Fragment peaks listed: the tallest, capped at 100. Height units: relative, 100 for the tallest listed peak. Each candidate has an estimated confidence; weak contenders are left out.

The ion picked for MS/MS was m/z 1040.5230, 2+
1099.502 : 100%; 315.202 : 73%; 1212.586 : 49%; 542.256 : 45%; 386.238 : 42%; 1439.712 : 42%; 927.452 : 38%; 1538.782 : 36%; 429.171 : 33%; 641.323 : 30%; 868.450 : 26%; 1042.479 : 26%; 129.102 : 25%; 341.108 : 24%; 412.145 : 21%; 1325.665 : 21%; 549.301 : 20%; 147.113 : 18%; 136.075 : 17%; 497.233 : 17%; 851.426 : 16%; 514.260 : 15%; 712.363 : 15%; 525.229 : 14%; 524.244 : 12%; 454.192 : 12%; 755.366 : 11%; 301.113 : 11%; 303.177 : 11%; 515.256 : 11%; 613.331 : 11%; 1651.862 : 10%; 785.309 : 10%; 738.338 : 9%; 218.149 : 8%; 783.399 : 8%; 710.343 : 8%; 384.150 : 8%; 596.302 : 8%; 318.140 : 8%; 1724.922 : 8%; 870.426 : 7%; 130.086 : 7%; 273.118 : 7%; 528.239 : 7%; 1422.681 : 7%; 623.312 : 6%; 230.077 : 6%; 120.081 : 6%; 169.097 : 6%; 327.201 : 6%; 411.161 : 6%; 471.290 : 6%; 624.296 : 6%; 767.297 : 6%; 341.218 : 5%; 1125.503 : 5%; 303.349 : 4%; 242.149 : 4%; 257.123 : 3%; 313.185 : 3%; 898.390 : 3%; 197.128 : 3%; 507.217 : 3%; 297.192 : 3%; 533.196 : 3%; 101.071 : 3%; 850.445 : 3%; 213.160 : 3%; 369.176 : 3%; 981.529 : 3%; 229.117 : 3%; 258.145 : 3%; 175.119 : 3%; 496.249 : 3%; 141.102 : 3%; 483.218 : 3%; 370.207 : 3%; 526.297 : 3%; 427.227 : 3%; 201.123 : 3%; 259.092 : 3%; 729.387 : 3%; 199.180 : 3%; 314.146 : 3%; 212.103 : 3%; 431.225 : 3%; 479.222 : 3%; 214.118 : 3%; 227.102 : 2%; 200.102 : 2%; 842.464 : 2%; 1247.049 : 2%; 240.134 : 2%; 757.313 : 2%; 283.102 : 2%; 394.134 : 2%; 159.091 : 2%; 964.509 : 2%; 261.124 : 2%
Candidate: N[Deamidated]GGAQIVNLLGDGSAYYAPAK
Est. probability: 0.95
Lower-ranked matches: none
Modified residues: deamidation on N1; Calculated monoisotopic mass: 2079.0273 Da; Bonds covered: 18 of 20; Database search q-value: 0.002; Measured neutral mass: 2079.031 Da
What each peak is: 101.071 = Imm-Q, 129.102 = y1-H2O, 130.086 = y1-NH3, 136.075 = Imm-Y, 141.102 = internal-AP-CO, 147.113 = y1, 169.097 = internal-AP, 200.102 = internal-AQ, 201.123 = y2-NH3, 213.160 = internal-IV, 214.118 = internal-VN, 218.149 = y2, 230.077 = b3, 240.134 = internal-APA, 242.149 = internal-QI, 257.123 = internal-GAQ, 273.118 = a4, 283.102 = b4-H2O, 297.192 = y3-H2O, 301.113 = b4, 313.185 = internal-AQI, 314.146 = internal-GGAQ, 315.202 = y3, 327.201 = internal-IVN, 341.218 = internal-QIV, 370.207 = internal-GAQI, 386.238 = y4, 411.161 = b5-H2O, 412.145 = b5-NH3, 429.171 = b5, 514.260 = a6, 524.244 = b6-H2O, 525.229 = b6-NH3, 542.256 = b6, 549.301 = y5, 613.331 = a7, 623.312 = b7-H2O, 624.296 = b7-NH3, 641.323 = b7, 712.363 = y6, 738.338 = b8-NH3, 755.366 = b8, 783.399 = y7, 850.445 = b9-H2O, 851.426 = b9-NH3, 868.450 = b9, 870.426 = y8, 927.452 = y9, 964.509 = b10-NH3, 981.529 = b10, 1042.479 = y10, 1099.502 = y11, 1212.586 = y12, 1325.665 = y13, 1422.681 = y14-NH3, 1439.712 = y14, 1538.782 = y15, 1651.862 = y16

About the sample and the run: Sample conditions: organism: microbial mat metagenome (Epsilon- and Gammaproteobacteria); material: filamentous microbial biofilm; setting: shallow-water marine gas vent, about 3 m depth; extract: total protein, Laemmli buffer and urea, in-gel trypsin digest; method: label-free nanoLC-MS/MS, C18, Q Exactive HF, data-dependent acquisition. Protease used: trypsin.